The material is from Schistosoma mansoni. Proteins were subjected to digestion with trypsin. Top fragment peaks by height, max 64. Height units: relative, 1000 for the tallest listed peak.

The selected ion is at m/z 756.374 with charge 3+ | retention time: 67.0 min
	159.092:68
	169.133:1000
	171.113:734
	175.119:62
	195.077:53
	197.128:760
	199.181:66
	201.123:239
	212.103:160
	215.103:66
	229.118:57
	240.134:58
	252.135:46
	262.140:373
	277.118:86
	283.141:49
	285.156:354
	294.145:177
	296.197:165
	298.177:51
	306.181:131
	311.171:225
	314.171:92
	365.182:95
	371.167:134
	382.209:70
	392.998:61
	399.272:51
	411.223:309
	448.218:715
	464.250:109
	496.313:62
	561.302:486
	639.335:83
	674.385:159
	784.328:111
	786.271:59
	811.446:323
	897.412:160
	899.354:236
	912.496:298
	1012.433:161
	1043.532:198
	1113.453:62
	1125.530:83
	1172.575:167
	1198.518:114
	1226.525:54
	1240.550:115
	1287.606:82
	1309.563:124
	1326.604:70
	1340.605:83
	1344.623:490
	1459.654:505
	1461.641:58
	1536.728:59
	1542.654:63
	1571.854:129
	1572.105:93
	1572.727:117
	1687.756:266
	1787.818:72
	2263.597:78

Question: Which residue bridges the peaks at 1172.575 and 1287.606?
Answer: gap=115.031; residue=aspartate (D); residue mass=115.027

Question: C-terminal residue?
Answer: It is lysine (K).

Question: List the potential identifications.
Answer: VANPVVDLDGDEMTHIIWDK
Confidence: 99%

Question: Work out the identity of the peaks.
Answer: 159.092 immonium W; 169.133 PV-CO internal; 171.113 b2; 197.128 PV internal; 201.123 DL-CO internal; 212.103 NP internal; 215.103 VD internal; 229.118 DL internal; 262.140 y2; 283.141 ANP internal; 285.156 b3; 296.197 PVV internal; 311.171 NPV internal; 314.171 VVD internal; 365.182 b4-NH3; 382.209 b4; 411.223 PVVD internal; 448.218 y3; 464.250 b5-NH3; 561.302 y4; 639.335 PVVDLD internal; 674.385 y5; 811.446 y6; 912.496 y7; 1043.532 y8; 1172.575 y9; 1287.606 y10; 1326.604 y11-H2O; 1344.623 y11; 1459.654 y12; 1572.727 y13; 1687.756 y14

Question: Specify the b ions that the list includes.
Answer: b2, b3 and b4.

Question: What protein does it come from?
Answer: Isocitrate dehydrogenase [NADP] (A0A3Q0KRX7), residues 30 to 49 (shared; other genes: 2).

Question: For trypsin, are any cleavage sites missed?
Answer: No site was missed.

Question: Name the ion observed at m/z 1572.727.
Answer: m/z 1572.727: y13, the last 13 residues (LDGDEMTHIIWDK), charge 1+.